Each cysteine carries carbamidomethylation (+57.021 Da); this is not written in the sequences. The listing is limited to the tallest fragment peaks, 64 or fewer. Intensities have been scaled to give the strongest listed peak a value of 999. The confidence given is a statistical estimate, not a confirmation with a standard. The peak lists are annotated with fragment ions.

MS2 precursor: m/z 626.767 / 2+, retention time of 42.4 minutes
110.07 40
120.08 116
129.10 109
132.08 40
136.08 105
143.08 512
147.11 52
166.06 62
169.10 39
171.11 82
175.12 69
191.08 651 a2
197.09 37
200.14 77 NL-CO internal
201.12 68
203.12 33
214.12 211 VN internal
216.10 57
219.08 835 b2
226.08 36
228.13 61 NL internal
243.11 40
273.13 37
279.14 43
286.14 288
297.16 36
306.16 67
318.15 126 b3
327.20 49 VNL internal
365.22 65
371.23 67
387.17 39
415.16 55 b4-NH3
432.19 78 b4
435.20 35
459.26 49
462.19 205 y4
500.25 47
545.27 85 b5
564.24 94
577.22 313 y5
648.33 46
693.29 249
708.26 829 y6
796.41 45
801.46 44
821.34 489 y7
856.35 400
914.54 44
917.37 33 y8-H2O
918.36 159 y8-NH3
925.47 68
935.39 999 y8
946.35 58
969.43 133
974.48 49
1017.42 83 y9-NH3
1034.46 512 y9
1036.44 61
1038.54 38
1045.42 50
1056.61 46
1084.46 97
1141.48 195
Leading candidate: SMVNLMDRDGN[Deamidated] - 0.99
Mods: deamidation on N11
Molecular formula: C48H81N15O20S2
Theoretical neutral mass: 1251.5224 Da
Matched intensity: 59%
Protein's organism: Homo sapiens
Observed mass: 1251.519 Da
Order taken from the database: S1-M2, R8-N11

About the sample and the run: Sample origin: Homo sapiens. Ions fragmented via HCD.